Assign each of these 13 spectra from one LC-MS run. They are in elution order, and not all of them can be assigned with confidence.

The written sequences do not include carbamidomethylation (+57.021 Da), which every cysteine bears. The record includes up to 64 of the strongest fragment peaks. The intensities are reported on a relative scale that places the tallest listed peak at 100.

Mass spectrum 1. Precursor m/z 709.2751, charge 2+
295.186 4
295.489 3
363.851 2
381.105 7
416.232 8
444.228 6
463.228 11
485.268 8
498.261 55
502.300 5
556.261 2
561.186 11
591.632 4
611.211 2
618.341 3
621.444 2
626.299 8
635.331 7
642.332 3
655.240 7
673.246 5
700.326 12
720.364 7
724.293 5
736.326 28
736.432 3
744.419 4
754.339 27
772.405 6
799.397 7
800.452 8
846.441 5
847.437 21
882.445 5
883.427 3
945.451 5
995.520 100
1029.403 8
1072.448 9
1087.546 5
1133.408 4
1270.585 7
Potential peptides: unassigned
Measured neutral mass: 1416.536 Da

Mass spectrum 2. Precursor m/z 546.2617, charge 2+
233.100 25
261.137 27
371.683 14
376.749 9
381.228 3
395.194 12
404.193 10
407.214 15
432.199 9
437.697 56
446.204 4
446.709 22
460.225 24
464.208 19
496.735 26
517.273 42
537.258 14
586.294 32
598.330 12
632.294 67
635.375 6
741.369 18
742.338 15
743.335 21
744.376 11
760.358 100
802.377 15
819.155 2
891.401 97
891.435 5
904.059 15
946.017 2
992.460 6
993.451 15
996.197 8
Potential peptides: {"SPFQPADSSR": "65%"}
Measured neutral mass: 1090.509 Da
Identified fragments: 371.683: y7-H2O++, 446.204: y4-H2O, 460.225: b4, 464.208: y4, 537.258: p-H2O++, 632.294: y6, 742.338: y7-H2O, 743.335: b7, 760.358: y7

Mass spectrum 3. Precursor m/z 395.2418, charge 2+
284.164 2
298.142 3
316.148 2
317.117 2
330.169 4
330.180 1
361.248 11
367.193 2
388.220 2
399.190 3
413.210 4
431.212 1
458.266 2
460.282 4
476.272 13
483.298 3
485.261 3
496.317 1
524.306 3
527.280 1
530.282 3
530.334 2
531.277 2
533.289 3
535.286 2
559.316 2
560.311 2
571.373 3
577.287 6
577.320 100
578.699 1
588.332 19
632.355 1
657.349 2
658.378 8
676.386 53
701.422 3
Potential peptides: {"LVTDLTK": "85%"}
Monoisotopic mass: 788.4644 Da; Backbone bonds with an ion: 4 of 6; Measured neutral mass: 788.469 Da; Order not fixed by the main ion series: L5-K7
Identified fragments: 298.142: int VTD-H2O, 316.148: int VTD, 330.180: y6-NH3++, 361.248: y3, 431.212: int TDLT, 458.266: y4-H2O, 476.272: y4, 524.306: b5-H2O, 559.316: y5-H2O, 577.320: y5, 658.378: y6-H2O, 676.386: y6

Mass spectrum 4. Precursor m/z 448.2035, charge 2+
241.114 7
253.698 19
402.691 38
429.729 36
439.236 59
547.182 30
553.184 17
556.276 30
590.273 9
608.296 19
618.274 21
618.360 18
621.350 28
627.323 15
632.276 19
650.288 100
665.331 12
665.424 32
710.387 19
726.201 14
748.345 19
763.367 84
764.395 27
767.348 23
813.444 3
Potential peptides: no reliable match
Measured neutral mass: 894.392 Da

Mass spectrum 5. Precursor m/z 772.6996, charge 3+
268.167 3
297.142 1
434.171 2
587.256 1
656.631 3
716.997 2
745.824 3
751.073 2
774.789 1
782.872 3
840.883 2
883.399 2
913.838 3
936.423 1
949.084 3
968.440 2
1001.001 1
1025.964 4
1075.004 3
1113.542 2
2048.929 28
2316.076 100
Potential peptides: {"APVPADSNSGVGEKADEELM[Oxidation]QR": "60%"}
Measured neutral mass: 2315.077 Da
Identified fragments: 268.167: b3, 782.872: y14++, 936.423: y7, 2048.929: y19, 2316.076: p

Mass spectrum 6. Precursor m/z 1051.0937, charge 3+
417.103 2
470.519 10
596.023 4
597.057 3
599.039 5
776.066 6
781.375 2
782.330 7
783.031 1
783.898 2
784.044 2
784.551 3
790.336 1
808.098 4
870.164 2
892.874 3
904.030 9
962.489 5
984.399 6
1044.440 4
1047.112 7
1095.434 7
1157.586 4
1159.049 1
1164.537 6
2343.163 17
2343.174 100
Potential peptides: unknown
Measured neutral mass: 3150.259 Da

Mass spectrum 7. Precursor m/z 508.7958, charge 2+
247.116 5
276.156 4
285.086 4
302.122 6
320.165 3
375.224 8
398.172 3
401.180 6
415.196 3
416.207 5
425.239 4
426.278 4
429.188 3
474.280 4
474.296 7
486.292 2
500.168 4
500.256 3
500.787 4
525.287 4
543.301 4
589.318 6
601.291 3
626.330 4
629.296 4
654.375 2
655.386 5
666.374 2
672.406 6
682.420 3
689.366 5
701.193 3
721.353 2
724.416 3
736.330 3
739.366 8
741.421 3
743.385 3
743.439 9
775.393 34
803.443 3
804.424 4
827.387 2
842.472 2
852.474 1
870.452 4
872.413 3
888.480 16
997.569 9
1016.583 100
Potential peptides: {"KIWDVVEK": "95%"}
Monoisotopic mass: 1015.5702 Da; Backbone bonds with an ion: 6 of 7; Measured neutral mass: 1015.577 Da; Order not fixed by the main ion series: E7-K8
Identified fragments: 276.156: y2, 375.224: y3, 401.180: int WDV, 415.196: int IWD, 474.296: y4, 525.287: b4-H2O, 543.301: b4, 589.318: y5, 724.416: b6-NH3, 741.421: b6, 775.393: y6, 852.474: b7-H2O, 888.480: y7, 1016.583: p

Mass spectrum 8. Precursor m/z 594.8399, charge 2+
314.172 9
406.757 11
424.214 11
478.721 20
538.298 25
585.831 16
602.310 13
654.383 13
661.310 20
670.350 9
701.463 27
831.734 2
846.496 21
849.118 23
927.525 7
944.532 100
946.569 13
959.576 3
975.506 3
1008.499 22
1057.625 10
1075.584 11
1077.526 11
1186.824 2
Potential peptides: none found
Measured neutral mass: 1187.665 Da

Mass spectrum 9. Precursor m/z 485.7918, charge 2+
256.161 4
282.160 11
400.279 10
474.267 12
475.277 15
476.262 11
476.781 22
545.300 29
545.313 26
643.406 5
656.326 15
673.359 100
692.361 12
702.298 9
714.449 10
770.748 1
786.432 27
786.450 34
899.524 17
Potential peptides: {"ALLQAIADR": "75%", "LALQADLAR": "10%", "ALLQELQR": "10%"}
The fragments do not clearly separate these candidates.
Measured neutral mass: 969.569 Da
Identified fragments (top candidate): 474.267: y4, 476.781: p-H2O++, 545.300: y5, 656.326: y6-NH3, 673.359: y6, 786.450: y7, 899.524: y8

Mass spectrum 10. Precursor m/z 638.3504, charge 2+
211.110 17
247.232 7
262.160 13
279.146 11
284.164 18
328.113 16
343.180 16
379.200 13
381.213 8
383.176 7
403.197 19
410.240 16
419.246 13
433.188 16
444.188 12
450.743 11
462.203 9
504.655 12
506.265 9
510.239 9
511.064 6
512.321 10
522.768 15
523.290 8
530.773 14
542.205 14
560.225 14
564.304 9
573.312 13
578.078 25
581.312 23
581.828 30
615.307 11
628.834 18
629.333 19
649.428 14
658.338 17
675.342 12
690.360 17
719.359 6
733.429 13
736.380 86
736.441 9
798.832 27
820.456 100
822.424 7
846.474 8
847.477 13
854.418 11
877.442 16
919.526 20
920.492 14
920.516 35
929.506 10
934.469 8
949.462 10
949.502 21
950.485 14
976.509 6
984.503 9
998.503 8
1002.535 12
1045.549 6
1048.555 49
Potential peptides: {"QVVNVPSFMVR": "75%"}
Measured neutral mass: 1274.686 Da
Identified fragments: 211.110: b2-NH3, 410.240: int VNVP, 523.290: b5-NH3, 629.333: p-H2O++, 719.359: y6-NH3, 736.380: y6, 949.502: y8, 984.503: b9-H2O, 1048.555: y9

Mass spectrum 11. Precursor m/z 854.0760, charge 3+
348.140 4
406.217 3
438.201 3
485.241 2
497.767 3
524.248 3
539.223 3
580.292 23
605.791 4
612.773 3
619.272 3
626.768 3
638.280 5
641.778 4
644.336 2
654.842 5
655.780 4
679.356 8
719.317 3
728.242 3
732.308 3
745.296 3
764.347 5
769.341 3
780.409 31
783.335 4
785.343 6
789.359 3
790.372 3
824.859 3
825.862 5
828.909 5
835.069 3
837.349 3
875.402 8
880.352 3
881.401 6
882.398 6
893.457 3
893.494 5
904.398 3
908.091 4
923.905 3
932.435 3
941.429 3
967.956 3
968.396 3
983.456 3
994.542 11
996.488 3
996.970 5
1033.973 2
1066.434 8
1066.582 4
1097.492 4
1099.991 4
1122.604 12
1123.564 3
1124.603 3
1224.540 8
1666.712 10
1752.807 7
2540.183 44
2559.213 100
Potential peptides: unidentified
Measured neutral mass: 2559.206 Da

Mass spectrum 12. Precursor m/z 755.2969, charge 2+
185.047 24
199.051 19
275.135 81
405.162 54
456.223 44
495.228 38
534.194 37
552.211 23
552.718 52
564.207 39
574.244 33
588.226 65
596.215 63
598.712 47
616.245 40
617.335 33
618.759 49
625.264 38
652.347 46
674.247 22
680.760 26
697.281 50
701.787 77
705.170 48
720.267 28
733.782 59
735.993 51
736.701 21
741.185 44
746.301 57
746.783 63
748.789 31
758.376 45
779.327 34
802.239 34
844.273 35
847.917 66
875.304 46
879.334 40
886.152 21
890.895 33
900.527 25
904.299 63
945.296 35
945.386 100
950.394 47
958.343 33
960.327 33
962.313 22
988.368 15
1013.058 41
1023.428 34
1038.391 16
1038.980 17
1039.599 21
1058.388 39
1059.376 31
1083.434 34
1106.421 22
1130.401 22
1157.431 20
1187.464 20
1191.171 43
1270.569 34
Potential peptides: no peptide assigned
Measured neutral mass: 1508.579 Da

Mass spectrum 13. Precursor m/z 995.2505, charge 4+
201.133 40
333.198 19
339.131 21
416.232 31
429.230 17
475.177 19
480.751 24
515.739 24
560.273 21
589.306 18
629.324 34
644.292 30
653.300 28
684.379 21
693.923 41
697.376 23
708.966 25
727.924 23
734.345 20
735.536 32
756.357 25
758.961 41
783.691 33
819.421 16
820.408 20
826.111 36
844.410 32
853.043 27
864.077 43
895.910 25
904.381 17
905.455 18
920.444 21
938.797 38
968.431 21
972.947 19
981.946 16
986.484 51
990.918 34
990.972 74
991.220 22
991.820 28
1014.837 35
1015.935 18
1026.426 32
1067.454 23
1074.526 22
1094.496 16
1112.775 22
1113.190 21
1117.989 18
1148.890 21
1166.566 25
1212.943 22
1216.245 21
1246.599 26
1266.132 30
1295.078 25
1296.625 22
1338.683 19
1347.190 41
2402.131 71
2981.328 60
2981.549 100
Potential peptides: unassigned
Measured neutral mass: 3976.973 Da

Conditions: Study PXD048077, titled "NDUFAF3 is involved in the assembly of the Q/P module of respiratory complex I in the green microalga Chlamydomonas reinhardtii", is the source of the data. Species: Chlamydomonas reinhardtii. Sample conditions: material: purified mitochondria; extract: immunoprecipitation eluate. The proteins underwent trypsin digestion. Measurements were performed with Q Exactive as the instrument.